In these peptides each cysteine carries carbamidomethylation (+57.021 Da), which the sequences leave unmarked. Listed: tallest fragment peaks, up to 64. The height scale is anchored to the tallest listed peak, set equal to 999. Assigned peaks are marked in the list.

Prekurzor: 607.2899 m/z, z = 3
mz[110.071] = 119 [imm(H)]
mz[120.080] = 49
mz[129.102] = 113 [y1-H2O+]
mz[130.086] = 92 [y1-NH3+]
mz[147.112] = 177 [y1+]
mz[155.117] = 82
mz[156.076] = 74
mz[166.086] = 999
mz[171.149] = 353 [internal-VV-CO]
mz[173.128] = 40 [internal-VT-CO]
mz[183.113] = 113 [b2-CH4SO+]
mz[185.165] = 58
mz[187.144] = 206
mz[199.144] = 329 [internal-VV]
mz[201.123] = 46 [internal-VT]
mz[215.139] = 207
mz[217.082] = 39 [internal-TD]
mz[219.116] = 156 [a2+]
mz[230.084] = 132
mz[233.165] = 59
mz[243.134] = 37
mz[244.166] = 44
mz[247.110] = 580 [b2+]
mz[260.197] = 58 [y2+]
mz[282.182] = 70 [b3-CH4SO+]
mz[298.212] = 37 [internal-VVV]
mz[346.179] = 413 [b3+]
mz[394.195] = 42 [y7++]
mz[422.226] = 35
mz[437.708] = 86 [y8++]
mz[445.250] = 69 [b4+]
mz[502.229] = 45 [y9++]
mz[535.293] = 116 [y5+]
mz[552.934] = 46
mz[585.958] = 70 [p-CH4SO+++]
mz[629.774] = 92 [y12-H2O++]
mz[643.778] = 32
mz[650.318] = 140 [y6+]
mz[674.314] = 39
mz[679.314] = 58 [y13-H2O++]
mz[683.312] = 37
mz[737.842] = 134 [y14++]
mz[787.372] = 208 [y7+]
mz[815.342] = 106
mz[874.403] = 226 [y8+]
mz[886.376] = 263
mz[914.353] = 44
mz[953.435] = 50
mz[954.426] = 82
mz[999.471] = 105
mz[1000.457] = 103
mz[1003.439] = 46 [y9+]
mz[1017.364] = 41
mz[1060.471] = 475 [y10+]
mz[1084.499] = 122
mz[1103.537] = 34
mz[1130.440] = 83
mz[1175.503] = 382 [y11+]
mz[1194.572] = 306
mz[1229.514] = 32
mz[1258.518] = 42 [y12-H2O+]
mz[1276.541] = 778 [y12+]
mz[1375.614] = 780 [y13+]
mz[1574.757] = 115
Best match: VM[+15.9949]VVVTDGESHDGSMLK (almost certain, 99%)
Calculated mass: 1818.8492 Da
Backbone bonds with an ion: 13 of 16
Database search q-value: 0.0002
Residues whose order the peaks leave open: V1-M2, G13-M15

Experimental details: Sample details: material: cells. The enzyme used for digestion was trypsin. The data come from Orbitrap Fusion Lumos.